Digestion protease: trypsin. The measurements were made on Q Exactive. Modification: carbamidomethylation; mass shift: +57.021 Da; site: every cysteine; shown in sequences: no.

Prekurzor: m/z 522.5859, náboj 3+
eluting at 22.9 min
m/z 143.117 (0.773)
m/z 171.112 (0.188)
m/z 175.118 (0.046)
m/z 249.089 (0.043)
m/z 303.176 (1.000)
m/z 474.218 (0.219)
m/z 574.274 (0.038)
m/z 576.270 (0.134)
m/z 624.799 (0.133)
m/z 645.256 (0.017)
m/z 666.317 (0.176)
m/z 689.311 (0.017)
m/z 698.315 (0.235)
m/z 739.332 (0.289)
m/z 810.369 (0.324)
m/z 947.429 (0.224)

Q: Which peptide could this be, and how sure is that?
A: {"GLM(ox)TTVHAYTGDQR": 0.99}

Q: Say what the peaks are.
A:
y1 175.118
y2 303.176
y5 576.270
y6 739.332
y7 810.369
y8 947.429
y8 2+ 474.218
y10 2+ 574.274
y11 2+ 624.799
y12 2+ 698.315
b2 171.112
y12-CH4SO 2+ 666.317
y12-H2O 2+ 689.311
a2 143.117
internal M(ox)T 249.089

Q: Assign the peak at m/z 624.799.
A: That's y11 2+ at m/z 624.799, in other words the last 11 residues (TTVHAYTGDQR), charge 2+.

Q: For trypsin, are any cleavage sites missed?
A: None were missed.

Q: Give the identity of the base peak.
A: m/z 303.176, ion y2, the last 2 residues (QR), charge 1+.

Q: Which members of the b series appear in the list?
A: b2.